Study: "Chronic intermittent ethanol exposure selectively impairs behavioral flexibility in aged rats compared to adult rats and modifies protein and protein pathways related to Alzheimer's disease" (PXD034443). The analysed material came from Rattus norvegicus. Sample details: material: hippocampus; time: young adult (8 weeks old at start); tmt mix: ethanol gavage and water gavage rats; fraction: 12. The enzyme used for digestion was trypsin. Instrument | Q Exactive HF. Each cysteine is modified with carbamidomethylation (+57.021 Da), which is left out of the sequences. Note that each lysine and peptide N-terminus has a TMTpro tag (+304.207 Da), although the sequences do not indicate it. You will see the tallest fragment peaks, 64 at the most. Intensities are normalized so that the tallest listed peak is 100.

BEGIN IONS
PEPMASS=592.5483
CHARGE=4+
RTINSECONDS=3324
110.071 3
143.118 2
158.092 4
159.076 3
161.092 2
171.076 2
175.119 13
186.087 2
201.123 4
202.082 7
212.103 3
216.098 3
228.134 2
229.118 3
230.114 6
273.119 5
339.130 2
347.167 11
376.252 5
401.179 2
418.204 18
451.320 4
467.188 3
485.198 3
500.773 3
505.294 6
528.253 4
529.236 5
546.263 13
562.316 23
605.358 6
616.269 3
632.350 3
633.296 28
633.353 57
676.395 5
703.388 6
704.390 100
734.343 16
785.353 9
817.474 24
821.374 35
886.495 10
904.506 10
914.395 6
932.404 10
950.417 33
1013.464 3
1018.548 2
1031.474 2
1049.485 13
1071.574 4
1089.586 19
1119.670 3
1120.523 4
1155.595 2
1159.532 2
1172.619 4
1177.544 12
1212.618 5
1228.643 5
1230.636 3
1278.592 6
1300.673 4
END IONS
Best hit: AEGAALSNATGAVESTSQAGDR
Est. probability: 99%
Formula: C89[13C]7H160N28[15N]2O39
Error: +0.3 ppm
Share of listed intensity explained: 90%
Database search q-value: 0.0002
Source protein: Protein kinase C and casein kinase substrate in neurons protein 1 (Pacsin1, Q9Z0W5)
Protein's organism: Rattus norvegicus
Precursor neutral mass: 2366.164 Da
Matched peaks:
| m/z | ion |
|---|---|
| 158.092 | y1-NH3 |
| 159.076 | int TG |
| 175.119 | y1 |
| 186.087 | int NA |
| 201.123 | int LS |
| 202.082 | int SN |
| 212.103 | int ATG-H2O |
| 216.098 | int SQ |
| 228.134 | int GAV |
| 229.118 | int VE |
| 230.114 | int ATG |
| 273.119 | y2-NH3 |
| 347.167 | y3 |
| 376.252 | b1 |
| 401.179 | y4-NH3 |
| 418.204 | y4 |
| 505.294 | b2 |
| 528.253 | y5-H2O |
| 529.236 | y5-NH3 |
| 546.263 | y5 |
| 562.316 | b3 |
| 605.358 | a4 |
| 616.269 | y6-NH3 |
| 633.296 | y6 |
| 633.353 | b4 |
| 676.395 | a5 |
| 704.390 | b5 |
| 734.343 | y7 |
| 817.474 | b6 |
| 821.374 | y8 |
| 886.495 | b7-H2O |
| 904.506 | b7 |
| 932.404 | y9-H2O |
| 950.417 | y9 |
| 1018.548 | b8 |
| 1031.474 | y10-H2O |
| 1049.485 | y10 |
| 1071.574 | b9-H2O |
| 1089.586 | b9 |
| 1120.523 | y11 |
| 1159.532 | y12-H2O |
| 1172.619 | b10-H2O |
| 1177.544 | y12 |
| 1230.636 | b11-NH3 |
| 1278.592 | y13 |
| 1300.673 | b12-H2O |